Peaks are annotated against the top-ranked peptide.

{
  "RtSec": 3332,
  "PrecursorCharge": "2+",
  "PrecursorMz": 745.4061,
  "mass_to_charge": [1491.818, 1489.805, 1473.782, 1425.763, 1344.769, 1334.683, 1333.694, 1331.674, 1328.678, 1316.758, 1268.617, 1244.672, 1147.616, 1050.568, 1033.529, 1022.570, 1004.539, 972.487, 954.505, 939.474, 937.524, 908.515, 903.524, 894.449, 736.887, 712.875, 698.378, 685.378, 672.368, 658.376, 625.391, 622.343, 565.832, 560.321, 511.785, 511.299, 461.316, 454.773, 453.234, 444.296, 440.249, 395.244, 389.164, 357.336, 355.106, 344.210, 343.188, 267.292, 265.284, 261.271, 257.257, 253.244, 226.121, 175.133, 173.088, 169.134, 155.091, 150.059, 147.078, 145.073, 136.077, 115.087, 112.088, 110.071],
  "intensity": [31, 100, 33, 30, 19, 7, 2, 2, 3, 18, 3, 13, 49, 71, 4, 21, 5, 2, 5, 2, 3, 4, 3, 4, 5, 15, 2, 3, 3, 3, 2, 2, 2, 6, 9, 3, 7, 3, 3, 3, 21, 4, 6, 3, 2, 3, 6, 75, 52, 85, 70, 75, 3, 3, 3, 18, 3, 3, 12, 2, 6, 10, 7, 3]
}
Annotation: 112.09 R-NH3 immonium, 136.08 Y immonium, 147.08 y1, 440.25 y4, 461.32 b1, 672.37 b9++, 736.89 p-NH3++, 1022.57 a6, 1033.53 b6-NH3, 1050.57 b6, 1147.62 b7, 1244.67 b8, 1489.81 p
Best candidate: (tmtpro)-RPQYSNPPVQ [0.90]
Theoretical neutral mass: 1488.8010 Da
Explained intensity: 32%
Bond coverage: 5 of 9
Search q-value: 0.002
Observed mass: 1488.798 Da

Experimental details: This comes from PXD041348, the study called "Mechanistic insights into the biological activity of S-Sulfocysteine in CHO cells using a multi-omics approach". The sample under study is from Cricetulus griseus. Digestion enzyme: trypsin. Instrument of acquisition: timsTOF Pro.